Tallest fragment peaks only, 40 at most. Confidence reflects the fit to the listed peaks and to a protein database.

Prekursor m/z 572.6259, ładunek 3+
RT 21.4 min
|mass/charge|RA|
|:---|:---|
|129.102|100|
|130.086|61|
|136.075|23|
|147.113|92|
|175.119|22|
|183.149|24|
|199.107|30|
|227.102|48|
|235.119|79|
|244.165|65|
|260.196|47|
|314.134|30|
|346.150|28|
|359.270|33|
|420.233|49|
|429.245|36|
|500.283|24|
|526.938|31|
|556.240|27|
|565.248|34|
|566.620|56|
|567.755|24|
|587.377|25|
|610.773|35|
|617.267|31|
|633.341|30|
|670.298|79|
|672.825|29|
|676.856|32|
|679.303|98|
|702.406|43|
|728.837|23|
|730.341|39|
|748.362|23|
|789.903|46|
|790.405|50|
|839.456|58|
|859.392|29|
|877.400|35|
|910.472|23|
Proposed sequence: HPESPSLEHDIDVLK, 99%
PTMs: none; Calculated monoisotopic mass: 1714.8526 Da; Mass error: +1.9 ppm; Backbone bonds with an ion: 11 of 14; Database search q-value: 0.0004; Source protein: Methylenetetrahydrofolate reductase (CCNA_02224, A0A0H3C9A8); Residues the ladder does not order: P5-L7, I11-D12
Explained peaks: y1-H2O (129.10); y1-NH3 (130.09); y1 (147.11); int PE-CO (199.11); int PE (227.10); b2 (235.12); y2 (260.20); int PES (314.13); b3-H2O (346.15); y7 2+ (420.23); y14 3+ (526.94); b10-H2O 2+ (556.24); b10 2+ (565.25); p-H2O 3+ (566.62); y5 (587.38); b6-H2O (617.27); y11 2+ (633.34); b12-H2O 2+ (670.30); y12 2+ (676.86); b12 2+ (679.30); y6 (702.41); b13 2+ (728.84); b7 (748.36); y14 2+ (789.90); y14 2+ iso1 (790.41); y7 (839.46); b8-H2O (859.39); b8 (877.40)

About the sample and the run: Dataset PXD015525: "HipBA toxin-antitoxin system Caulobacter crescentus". Sample organism: Caulobacter vibrioides NA1000. The proteins underwent trypsin digestion. Mass spectrometer Q Exactive, fragmentation HCD.